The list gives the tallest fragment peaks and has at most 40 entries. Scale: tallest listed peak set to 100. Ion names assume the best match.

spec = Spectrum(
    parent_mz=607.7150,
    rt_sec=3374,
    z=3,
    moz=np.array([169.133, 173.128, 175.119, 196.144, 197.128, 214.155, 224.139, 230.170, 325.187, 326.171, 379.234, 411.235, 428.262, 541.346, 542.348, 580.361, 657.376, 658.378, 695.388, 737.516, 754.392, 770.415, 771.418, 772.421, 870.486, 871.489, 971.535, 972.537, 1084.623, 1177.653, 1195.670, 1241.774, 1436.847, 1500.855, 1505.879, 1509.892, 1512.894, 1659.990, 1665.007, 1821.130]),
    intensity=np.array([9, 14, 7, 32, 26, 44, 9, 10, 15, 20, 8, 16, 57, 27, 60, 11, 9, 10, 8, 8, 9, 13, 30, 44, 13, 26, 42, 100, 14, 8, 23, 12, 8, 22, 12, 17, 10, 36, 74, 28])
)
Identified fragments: 580.361 y2 +EK[TMTpro], 695.388 y3 +D, 971.535 y5 +YL, 1084.623 y6 +I, 737.516 b1 +[TMTpro]-K[TMTpro], 1241.774 b5, 1821.130 p
Candidate peptides:
* [TMTpro]-K[TMTpro]IYLDEK[TMTpro] (high)
PTMs: a TMTpro tag on the N-terminus, a TMTpro tag on K1 and a TMTpro tag on K7
Calculated mass: 1820.1229 Da
Bond coverage: 4 of 6
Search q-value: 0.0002
From protein: SPARC-like protein 1 (Sparcl1, P24054)
Position in protein: 529-535
Taxon: Rattus norvegicus
Order taken from the database: Y3-L4, E6-K7

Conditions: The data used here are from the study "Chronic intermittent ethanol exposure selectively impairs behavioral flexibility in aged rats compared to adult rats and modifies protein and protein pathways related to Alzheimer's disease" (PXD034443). In terms of species, the sample is from Rattus norvegicus. Sample conditions: material: hippocampus; time: young adult (8 weeks old at start); tmt mix: ethanol gavage and water gavage rats; fraction: 12. The digest was prepared with trypsin. Tandem mass spectra were obtained on Q Exactive HF.